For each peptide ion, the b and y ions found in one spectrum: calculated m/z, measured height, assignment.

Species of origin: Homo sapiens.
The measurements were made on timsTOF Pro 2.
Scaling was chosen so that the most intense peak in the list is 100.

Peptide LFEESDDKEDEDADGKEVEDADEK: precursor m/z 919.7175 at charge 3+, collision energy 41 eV
```text
1793.720:29 y_16
1305.580:66 y_12
1119.516:66 y_10
1093.468:38 b_9
934.400:64 y_8
706.289:69 y_6
606.277:26 b_5
577.246:67 y_5
462.219:36 y_4
391.182:100 y_3
390.202:46 b_3
147.113:91 y_1
```

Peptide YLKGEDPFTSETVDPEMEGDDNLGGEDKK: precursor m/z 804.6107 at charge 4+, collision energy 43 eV
```text
1276.565:64 y_12
1147.523:57 y_11
975.474:41 y_9
860.447:44 y_8
803.393:39 b_7
746.404:77 y_7
706.341:37 b_6
633.320:69 y_6
591.314:66 b_5
576.299:12 y_5
519.277:42 y_4
462.271:49 b_4
390.235:42 y_3
317.164:56 y_6^2
275.208:64 y_2
147.113:100 y_1
```

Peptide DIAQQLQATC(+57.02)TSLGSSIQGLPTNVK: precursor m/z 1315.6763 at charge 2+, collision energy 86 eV
```text
1961.996:25 y_19
1833.938:27 y_18
1762.900:30 y_17
1661.853:6 y_16
1574.748:26 b_15
1501.822:22 y_15
1487.716:28 b_14
1430.694:24 b_13
1400.774:29 y_14
1313.742:22 y_13
1230.578:14 b_11
1200.658:16 y_12
1143.637:24 y_11
1056.605:36 y_10
969.500:17 b_9
868.452:37 b_8
856.489:25 y_8
797.415:42 b_7
728.430:75 y_7
671.409:30 y_6
669.357:50 b_6
558.325:100 y_5
556.273:26 b_5
461.272:46 y_4
428.214:55 b_4
360.224:43 y_3
300.155:61 b_3
```

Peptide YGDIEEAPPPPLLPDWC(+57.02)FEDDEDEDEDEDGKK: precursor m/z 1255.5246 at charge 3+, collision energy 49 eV
```text
1974.703:65 y_16
1814.672:31 y_15
1667.604:45 y_14
1594.164:14 y_27^2
1538.561:44 y_13
1494.124:51 y_25^2
1445.598:64 y_24^2
1423.534:41 y_12
1397.071:88 y_23^2
1392.705:38 b_13
1308.507:63 y_11
1186.935:27 y_19^2
1064.438:46 y_9
972.431:82 b_9
875.378:47 b_8
820.368:24 y_7
778.325:47 b_7
707.288:56 b_6
691.326:38 y_6
578.246:44 b_5
576.299:55 y_5
449.203:96 b_4
447.256:54 y_4
336.119:78 b_3
332.229:81 y_3
275.208:54 y_2
221.092:100 b_2
147.113:79 y_1
```

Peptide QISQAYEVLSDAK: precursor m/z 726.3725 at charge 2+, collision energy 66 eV
```text
1323.679:14 y_12
1305.632:6 b_12
1210.595:71 y_11
1123.563:29 y_10
995.504:59 y_9
924.467:66 y_8
919.452:8 b_8
761.404:73 y_7
691.341:16 b_6
632.361:26 y_6
533.293:50 y_5
528.278:20 b_5
457.241:36 b_4
420.209:100 y_4
333.177:17 y_3
329.182:29 b_3
242.150:27 b_2
218.150:23 y_2
147.113:24 y_1
```